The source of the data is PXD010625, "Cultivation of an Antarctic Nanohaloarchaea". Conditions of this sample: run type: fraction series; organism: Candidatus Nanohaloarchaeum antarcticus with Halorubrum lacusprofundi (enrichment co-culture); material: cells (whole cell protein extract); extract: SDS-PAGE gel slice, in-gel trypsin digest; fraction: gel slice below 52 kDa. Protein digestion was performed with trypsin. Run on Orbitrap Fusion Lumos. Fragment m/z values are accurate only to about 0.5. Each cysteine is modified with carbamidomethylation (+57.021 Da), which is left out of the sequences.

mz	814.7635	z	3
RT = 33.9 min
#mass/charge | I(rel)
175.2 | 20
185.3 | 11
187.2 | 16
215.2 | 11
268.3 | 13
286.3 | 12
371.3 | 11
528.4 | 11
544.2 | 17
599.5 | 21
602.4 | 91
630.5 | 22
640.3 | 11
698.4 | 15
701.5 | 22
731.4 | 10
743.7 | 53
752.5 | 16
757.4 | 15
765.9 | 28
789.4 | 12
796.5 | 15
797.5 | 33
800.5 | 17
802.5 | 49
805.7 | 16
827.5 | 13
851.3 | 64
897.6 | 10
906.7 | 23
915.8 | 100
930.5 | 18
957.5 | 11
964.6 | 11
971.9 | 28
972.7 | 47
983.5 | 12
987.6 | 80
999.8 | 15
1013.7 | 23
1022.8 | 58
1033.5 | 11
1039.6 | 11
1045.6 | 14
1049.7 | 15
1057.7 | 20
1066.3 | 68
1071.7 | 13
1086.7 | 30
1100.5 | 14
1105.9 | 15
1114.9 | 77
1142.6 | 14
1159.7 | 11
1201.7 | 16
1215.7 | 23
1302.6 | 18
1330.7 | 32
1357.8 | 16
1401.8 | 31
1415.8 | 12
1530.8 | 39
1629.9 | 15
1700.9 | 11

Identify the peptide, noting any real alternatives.
LTPSTIEAVEADEVGKGDVLATAR, probability 99%

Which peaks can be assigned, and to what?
{"y1": 175.2, "a2": 187.2, "b2": 215.2, "a4": 371.3, "y16^3+ or y11^2+": 544.2, "y12-18^2+": 599.5, "y6": 630.5, "y14^2+": 701.5, "y22^3+": 743.7, "y15^2+": 765.9, "y8": 802.5, "y17^2+": 851.3, "y18-18^2+ or b18^2+": 906.7, "y18^2+": 915.8, "y9": 930.5, "y19^2+": 971.9, "y10": 987.6, "y20^2+": 1022.8, "b21-18^2+": 1039.6, "y21^2+": 1066.3, "y11": 1086.7, "y22-18^2+": 1105.9, "y22^2+": 1114.9, "y12": 1215.7, "y13": 1330.7, "y14": 1401.8, "y15": 1530.8, "y16": 1629.9, "y17": 1700.9}

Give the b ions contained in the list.
b2.

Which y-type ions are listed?
y1, y6, y8, y9, y10, y11, y12, y13, y14, y15, y16, y17, y18, y19, y20, y21 and y22.

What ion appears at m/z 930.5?
You are looking at y9 at m/z 930.5, which corresponds to the last 9 residues (KGDVLATAR), charge 1+.

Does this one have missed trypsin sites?
Yes: after K16 (1 in all).